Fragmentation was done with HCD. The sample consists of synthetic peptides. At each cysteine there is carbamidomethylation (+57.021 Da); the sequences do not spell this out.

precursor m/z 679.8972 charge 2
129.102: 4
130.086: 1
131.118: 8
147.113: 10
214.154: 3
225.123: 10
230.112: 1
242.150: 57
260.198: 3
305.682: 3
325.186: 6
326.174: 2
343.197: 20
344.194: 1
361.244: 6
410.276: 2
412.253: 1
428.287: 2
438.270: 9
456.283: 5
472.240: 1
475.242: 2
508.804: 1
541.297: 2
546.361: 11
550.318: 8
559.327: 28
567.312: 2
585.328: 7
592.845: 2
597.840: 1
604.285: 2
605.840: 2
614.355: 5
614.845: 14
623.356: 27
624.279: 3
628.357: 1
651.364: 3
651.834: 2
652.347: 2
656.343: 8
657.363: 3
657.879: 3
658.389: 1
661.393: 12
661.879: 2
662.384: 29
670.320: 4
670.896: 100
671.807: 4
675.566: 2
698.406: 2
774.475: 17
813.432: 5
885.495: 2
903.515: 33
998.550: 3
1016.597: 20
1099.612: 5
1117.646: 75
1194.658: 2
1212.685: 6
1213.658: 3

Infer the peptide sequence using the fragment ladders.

Neutral mass 1357.780 Da (precursor m/z 679.8972, 2+).

y ions: C-terminus first, starting mass water plus a proton (19.018):
y1 147.113: +128.095 = K
y2 260.198: +113.085 = L/I
y3 361.244: +101.046 = T
y5 546.361: +185.117 = perhaps G + K (order unknown)
y6 661.393: +115.032 = D
y7 774.475: +113.082 = L/I
y8 903.515: +129.040 = E
y9 1016.597: +113.082 = L/I
y10 1117.646: +101.049 = T
Spacing between the final y ion and MH+: 241.14 = perhaps L/I + Q (order unknown)

We read the b series from the N-terminus, starting from a proton (1.007):
b2 242.150: +241.143 = perhaps L/I + Q (order unknown)
b3 343.197: +101.047 = T
b4 456.283: +113.086 = L/I
b5 585.328: +129.045 = E
b6 698.406: +113.078 = L/I
b7 813.432: +115.026 = D
b9 998.550: +185.118 = perhaps G + K (order unknown)
b10 1099.612: +101.062 = T
b11 1212.685: +113.073 = L/I
Whole peptide (MH+, less water) minus the last b ion: 128.09 = K

Reading, N- to C-terminus: [241.143]TLELD[185.118]TLK (unresolved stretches are given as masses). L stands for leucine or isoleucine, which have the same mass.

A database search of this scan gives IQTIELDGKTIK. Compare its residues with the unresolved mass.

The gap of 241.143 is IQ, calculated 241.143.
The gap of 185.118 is GK, calculated 185.116.
Its calculated mass is 1357.782 Da, and the precursor gives 1357.780.

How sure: firm, 99%
Annotated peaks: 129.102 -> y1-H2O+, 130.086 -> y1-NH3+, 147.113 -> y1+, 214.154 -> a2+, 225.123 -> b2-NH3+, 230.112 -> QT internal, 242.150 -> b2+, 260.198 -> y2+, 325.186 -> b3-H2O+, 326.174 -> b3-NH3+, 343.197 -> b3+, 361.244 -> y3+, 428.287 -> a4+, 438.270 -> b4-H2O+, 456.283 -> b4+, 472.240 -> QTIE internal, 508.804 -> y9++, 541.297 -> b10-H2O++, 546.361 -> y5+, 550.318 -> y10-H2O++, 559.327 -> y10++, 567.312 -> b5-H2O+, 585.328 -> b5+, 597.840 -> b11-H2O++, 614.355 -> y11-H2O++, 614.845 -> y11-NH3++, 623.356 -> y11++, 661.393 -> y6+, 670.896 -> parent-H2O++, 698.406 -> b6+, 774.475 -> y7+, 813.432 -> b7+, 885.495 -> y8-H2O+, 903.515 -> y8+, 998.550 -> b9+, 1016.597 -> y9+, 1099.612 -> b10+, 1117.646 -> y10+, 1212.685 -> b11+